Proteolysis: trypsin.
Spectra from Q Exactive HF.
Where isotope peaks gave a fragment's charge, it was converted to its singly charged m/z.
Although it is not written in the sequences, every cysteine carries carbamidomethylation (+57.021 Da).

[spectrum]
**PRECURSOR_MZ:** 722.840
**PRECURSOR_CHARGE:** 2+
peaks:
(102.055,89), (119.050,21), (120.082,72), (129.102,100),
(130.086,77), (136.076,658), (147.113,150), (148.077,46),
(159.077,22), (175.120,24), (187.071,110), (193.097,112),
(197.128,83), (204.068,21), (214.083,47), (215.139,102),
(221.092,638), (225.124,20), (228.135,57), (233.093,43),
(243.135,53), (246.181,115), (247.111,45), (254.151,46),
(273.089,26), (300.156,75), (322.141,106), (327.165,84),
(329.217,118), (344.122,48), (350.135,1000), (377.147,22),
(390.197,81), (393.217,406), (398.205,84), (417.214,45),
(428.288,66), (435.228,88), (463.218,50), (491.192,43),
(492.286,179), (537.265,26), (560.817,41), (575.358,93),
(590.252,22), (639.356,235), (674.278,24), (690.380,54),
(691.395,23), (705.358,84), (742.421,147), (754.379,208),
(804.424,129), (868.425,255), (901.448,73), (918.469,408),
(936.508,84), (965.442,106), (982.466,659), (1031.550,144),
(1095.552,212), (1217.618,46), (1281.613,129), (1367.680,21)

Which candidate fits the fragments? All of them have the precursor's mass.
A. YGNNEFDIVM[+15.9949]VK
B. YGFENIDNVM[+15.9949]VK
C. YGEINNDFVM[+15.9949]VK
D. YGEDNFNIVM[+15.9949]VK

C fits best. Matched ions (b and y): 6 for A, 6 for B, 13 for C and 8 for D.

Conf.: 99%
Fragment annotation: 147.113 -> y1+; 246.181 -> y2+; 393.217 -> y3+; 492.286 -> y4+; 639.356 -> y5+; 754.379 -> y6+; 868.425 -> y7+; 982.466 -> y8+; 1095.552 -> y9+; 1281.613 -> y11+; 221.092 -> b2+; 350.135 -> b3+; 463.218 -> b4+; 129.102 -> y1-H2O+; 130.086 -> y1-NH3+; 329.217 -> y3-CH4SO+; 428.288 -> y4-CH4SO+; 575.358 -> y5-CH4SO+; 690.380 -> y6-CH4SO+; 804.424 -> y7-CH4SO+; 918.469 -> y8-CH4SO+; 965.442 -> y8-NH3+; 1031.550 -> y9-CH4SO+; 1217.618 -> y11-CH4SO+; 674.278 -> b6-NH3+; 193.097 -> a2+; 322.141 -> a3+; 159.077 -> internal GE-CO; 187.071 -> internal GE; 215.139 -> internal EI-CO; 225.124 -> internal EI-H2O; 228.135 -> internal IN; 243.135 -> internal EI; 247.111 -> internal VM[+15.9949]; 300.156 -> internal GEI; 344.122 -> internal NND; 377.147 -> internal NDF; 491.192 -> internal NNDF; 102.055 -> imm(E); 120.082 -> imm(F); 136.076 -> imm(Y)